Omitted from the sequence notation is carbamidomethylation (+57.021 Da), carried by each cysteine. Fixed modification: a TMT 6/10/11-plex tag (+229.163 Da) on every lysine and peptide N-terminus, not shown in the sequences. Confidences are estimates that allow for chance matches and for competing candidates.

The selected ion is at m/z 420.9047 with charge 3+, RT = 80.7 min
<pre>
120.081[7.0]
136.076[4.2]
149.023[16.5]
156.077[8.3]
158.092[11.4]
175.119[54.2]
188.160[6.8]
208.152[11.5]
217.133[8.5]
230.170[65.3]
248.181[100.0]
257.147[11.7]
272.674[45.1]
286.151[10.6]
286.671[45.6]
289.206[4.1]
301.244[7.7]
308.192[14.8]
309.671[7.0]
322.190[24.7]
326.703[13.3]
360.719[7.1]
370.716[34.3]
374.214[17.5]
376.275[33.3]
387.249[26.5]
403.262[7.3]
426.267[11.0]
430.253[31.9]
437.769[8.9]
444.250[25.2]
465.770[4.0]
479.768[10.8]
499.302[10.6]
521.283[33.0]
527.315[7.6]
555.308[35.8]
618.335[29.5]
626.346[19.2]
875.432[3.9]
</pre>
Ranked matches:
1. RGEAPFAQR (0.99)
PTMs: only the fixed ones
Calculated monoisotopic mass: 1259.6938 Da
Precursor error: -1.2 ppm
Share of listed intensity explained: 53%
Bonds covered: 7 of 8
Protein match: Cytochrome c oxidase assembly factor 3 homolog, mitochondrial (COA3, Q9Y2R0)
Location: 14-22
Organism: Homo sapiens
Residues the ladder does not order: G2-E3
Fragment annotation: 120.08 (Imm-F), 158.09 (y1-NH3+), 175.12 (y1+), 230.17 (cleaved tag), 286.15 (y2-NH3+), 286.67 (b3++), 309.67 (y5++), 322.19 (b4++), 370.72 (b5++), 374.21 (y3+), 426.27 (b2-NH3+), 444.25 (b6++), 479.77 (b7++), 521.28 (y4+), 555.31 (b3-NH3+), 618.34 (y5+), 626.35 (b4-NH3+), 875.43 (y8+)

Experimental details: The sample was taken from Homo sapiens. enzyme=trypsin. Spectra were recorded on Q Exactive using HCD fragmentation.